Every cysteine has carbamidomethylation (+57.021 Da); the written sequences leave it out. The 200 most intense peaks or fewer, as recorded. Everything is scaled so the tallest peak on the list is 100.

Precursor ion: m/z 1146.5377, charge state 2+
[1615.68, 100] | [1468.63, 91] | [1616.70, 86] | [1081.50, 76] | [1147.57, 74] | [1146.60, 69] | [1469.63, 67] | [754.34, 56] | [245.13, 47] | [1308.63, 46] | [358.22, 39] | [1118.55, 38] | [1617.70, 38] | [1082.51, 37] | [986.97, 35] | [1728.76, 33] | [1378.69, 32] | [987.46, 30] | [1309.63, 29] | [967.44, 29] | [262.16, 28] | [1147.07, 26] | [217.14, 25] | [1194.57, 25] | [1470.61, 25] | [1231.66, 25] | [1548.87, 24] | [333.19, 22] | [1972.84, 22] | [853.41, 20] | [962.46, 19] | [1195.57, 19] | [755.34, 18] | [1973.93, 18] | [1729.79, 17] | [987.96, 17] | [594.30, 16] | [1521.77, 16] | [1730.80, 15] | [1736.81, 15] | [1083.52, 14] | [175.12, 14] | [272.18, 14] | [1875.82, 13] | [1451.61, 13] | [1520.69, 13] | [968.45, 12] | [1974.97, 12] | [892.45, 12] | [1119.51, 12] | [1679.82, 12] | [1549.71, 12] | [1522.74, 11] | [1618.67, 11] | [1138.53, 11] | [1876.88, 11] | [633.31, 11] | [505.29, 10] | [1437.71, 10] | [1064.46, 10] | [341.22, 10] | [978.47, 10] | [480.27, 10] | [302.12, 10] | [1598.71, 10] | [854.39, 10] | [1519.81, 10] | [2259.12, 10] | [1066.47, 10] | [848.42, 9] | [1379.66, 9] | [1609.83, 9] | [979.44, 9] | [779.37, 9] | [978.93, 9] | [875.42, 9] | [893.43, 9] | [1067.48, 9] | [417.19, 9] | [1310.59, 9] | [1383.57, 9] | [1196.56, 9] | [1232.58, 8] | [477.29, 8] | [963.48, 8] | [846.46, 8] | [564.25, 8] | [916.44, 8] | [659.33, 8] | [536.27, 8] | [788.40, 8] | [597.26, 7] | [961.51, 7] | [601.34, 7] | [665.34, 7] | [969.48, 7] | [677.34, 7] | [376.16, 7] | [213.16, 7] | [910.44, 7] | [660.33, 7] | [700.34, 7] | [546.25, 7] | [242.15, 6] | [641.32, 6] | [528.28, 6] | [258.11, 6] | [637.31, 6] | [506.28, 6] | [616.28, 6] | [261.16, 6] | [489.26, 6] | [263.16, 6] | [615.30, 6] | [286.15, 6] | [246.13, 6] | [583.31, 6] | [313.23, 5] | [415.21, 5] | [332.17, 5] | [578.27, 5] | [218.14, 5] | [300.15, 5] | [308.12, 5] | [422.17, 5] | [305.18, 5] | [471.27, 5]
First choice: STMPFLFCNINNVCNFASR
P(correct): 99%
Monoisotopic mass: 2291.0286 Da; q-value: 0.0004; Source protein: Collagen alpha-1(IV) chain (COL4A1, P02462); Protein positions: 1498-1516; Species: Homo sapiens; Peptide ends: one end was not made by the enzyme; Order not fixed by the main ion series: S1-M3, P4-F5, A17-S18
Ions assigned: 1615.68 = y13; 1468.63 = y12; 1616.70 = y13 M+1; 1081.50 = y9; 1469.63 = y12 M+1; 754.34 = y6; 245.13 = y2-NH3; 1308.63 = y11; 358.22 = int. PFL; 1617.70 = y13 M+2; 1082.51 = y9 M+1; 986.97 = y16(2+); 1728.76 = y14; 1309.63 = y11 M+1; 967.44 = y8; 1194.57 = y10; 333.19 = y3; 853.41 = y7; 1195.57 = y10 M+1; 755.34 = y6 M+1; 594.30 = y5; 175.12 = y1; 1451.61 = y12-NH3; 1520.69 = b13-H2O; 968.45 = y8 M+1; 505.29 = int. PFLF; 1064.46 = y9-NH3; 978.47 = y16-NH3(2+); 480.27 = y4; 302.12 = b3-H2O; 1598.71 = y13-NH3; 1196.56 = y10 M+2; 564.25 = b5; 659.33 = b6-H2O; 677.34 = b6; 660.33 = b6-H2O M+1; 546.25 = b5-H2O; 261.16 = int. FL; 489.26 = int. MPFL; 246.13 = y2-NH3 M+1

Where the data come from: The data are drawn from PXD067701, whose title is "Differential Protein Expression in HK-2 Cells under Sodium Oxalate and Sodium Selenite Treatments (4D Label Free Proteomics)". Species: Homo sapiens. Recorded for this sample: strain: HK-2; material: cells. Peptides were produced with trypsin as the protease. Fragment spectra were generated by HCD and measured on Q Exactive.